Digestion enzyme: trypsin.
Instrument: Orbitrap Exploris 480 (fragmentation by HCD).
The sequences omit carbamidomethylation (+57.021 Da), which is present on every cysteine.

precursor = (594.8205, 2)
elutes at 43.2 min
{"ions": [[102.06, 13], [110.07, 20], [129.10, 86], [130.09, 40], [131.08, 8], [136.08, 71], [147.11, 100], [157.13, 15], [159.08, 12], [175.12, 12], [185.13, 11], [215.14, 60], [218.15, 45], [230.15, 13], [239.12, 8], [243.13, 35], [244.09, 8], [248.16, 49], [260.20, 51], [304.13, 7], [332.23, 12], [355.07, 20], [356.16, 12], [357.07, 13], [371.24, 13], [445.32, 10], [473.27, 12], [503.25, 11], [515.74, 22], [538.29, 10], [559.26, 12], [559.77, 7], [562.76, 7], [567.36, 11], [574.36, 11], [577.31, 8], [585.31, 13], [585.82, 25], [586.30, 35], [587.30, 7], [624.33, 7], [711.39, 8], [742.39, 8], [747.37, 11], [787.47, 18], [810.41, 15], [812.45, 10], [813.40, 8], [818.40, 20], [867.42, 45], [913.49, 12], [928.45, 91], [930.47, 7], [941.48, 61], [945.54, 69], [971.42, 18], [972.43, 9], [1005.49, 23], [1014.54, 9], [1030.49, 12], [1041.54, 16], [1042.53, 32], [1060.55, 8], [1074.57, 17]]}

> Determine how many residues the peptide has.
10 amino acid residues.

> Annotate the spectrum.
- 147.11: y1 +K
- 248.16: y2 +T
- 818.40: y7
- 215.14: b2 +LT
- 371.24: b3 +R
- 711.39: b6 +PWG
- 941.48: b8 +TE
- 1042.53: b9 +T
- 129.10: y1-H2O
- 130.09: y1-NH3
- 230.15: y2-H2O
- 913.49: a8
- 1014.54: a9
- 585.82: precursor-H2O 2+
- 102.06: immonium E

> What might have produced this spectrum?
#1 LTRPWGTETK 99%
Apparently also in the isolation window: LEGTNVELGKK (2+, m/z 594.34): b2 243.13, y3 332.23, y4 445.32, y5 574.36, y7 787.47, y9 945.54, y10 1074.57